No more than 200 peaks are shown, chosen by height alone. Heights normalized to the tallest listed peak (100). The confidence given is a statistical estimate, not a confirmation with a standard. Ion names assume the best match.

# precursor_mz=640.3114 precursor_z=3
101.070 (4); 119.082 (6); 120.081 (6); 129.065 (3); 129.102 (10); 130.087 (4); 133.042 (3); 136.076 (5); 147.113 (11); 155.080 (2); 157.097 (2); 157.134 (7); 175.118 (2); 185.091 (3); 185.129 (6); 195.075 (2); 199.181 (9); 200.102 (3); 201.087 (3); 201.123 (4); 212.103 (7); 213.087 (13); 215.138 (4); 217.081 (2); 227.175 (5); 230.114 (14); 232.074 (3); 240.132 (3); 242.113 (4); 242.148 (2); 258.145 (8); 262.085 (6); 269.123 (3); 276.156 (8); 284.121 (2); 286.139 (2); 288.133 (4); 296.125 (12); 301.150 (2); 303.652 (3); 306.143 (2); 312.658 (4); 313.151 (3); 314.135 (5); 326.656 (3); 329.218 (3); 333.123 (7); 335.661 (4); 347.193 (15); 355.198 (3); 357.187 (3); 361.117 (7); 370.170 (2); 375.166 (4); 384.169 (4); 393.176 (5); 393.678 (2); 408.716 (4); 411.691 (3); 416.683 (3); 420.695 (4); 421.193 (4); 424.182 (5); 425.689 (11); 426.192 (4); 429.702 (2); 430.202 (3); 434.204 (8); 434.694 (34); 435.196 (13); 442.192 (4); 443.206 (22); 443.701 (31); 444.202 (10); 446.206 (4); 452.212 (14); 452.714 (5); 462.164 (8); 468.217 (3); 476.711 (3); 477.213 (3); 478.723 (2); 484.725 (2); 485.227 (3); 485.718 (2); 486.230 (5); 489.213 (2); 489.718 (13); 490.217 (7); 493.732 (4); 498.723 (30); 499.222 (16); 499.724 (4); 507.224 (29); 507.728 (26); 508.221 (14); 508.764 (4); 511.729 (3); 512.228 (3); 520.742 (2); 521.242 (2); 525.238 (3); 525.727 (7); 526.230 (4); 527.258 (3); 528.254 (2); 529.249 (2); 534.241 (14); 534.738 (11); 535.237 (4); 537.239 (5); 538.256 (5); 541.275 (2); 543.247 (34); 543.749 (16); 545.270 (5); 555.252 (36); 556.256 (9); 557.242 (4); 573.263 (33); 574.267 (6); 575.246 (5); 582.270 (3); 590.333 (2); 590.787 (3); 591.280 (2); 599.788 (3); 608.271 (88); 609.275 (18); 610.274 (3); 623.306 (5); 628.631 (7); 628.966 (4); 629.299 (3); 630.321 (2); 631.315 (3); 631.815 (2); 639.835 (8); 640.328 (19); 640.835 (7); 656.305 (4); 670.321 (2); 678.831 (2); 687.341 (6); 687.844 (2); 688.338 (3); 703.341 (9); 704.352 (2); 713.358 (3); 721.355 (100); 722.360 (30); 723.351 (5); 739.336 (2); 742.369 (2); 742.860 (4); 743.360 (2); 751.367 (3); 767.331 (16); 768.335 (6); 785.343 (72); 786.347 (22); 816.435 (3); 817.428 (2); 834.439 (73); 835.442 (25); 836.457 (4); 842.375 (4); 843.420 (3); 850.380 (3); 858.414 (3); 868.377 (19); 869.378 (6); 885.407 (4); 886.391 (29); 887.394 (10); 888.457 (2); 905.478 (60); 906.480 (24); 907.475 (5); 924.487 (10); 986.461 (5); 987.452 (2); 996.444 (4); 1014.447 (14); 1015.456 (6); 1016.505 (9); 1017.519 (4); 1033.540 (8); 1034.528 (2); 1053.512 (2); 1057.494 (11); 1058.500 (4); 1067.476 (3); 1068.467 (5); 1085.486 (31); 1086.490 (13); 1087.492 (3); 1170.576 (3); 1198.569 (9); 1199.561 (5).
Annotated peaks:
  721.355 y6
  608.271 y5
  834.439 y7
  785.343 b7
  905.478 y8
  555.252 b5-H2O
  434.694 b8-H2O++
  543.247 b10++
  573.263 b5
  1085.486 b10
  443.701 b8++
  498.723 b9-H2O++
  722.360 y6 13C
  507.224 y4
  886.391 b8
  835.442 y7 13C
  906.480 y8 13C
  786.347 b7 13C
  868.377 b8-H2O
  609.275 y5 13C
  499.222 b9-H2O++ 13C
  767.331 b7-H2O
  543.749 b10++ 13C
  347.193 y3
  534.241 b10-H2O++
  230.114 internal TQ
  1014.447 b9
  435.196 b8-H2O++ 13C
  213.087 internal PD
  1086.490 b10 13C
  296.125 y5-NH3++
  1057.494 a10
  147.113 y1
  534.738 b10-H2O++ 13C
  129.102 y1-H2O
  887.394 b8 13C
  444.202 b8++ 13C
  556.256 b5-H2O 13C
  1198.569 b11
  1016.505 y9-NH3
  703.341 y6-H2O
  199.181 internal LL-CO
  276.156 y2
  462.164 internal TC(cam)AE
  1033.540 y9
  258.145 y2-H2O
  157.134 internal AL-CO
  212.103 internal TQ-H2O
  361.117 internal C(cam)AE
  333.123 internal TC(cam)A
  185.129 internal AL
  262.085 internal TC(cam)
  574.267 b5 13C
  1015.456 b9 13C
  869.378 b8-H2O 13C
  768.335 b7-H2O 13C
  393.176 b7++
  486.230 b4
  314.135 internal ESP
  907.475 y8 13C2
  1068.467 b10-NH3
  545.270 a5
  227.175 internal LL
  986.461 a9
  130.087 y1-NH3
  384.169 b7-H2O++
  442.192 internal PDTQ
  446.206 internal LTC(cam)A
  499.724 b9-H2O++ 13C2
  215.138 internal LT
  101.070 immonium Q
  335.661 b6++
  1058.500 a10 13C
  996.444 b9-H2O
  535.237 b10-H2O++ 13C2
  408.716 y7-H2O++
  185.091 internal SP
  1067.476 b10-H2O
  232.074 internal C(cam)A
  816.435 y7-H2O
  610.274 y5 13C2
  200.102 internal QA
  468.217 b4-H2O
  326.656 b6-H2O++
  1087.492 b10 13C2
  133.042 immonium C(cam)
  590.787 b11-H2O++
  599.788 b11++
  357.187 b3
  1170.576 a11
  201.087 b2
  489.213 y4-H2O
  301.150 internal TQA
  670.321 b6
  217.081 internal ES
  591.280 b11-NH3++
  888.457 y8-NH3
  157.097 internal SP-CO
  393.678 b7++ 13C
ID: EARESPDTQALLTC(cam)AEK
Match probability: 99%
Not ruled out: -
Elemental formula: C78H131N23O31S | Precursor mass error: +1.1 ppm | Bond coverage: 15 of 16 | Order taken from the database: E1-A2

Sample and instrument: The sample: run type: standard. Fragmented using HCD. Sample: chemically synthesised peptides.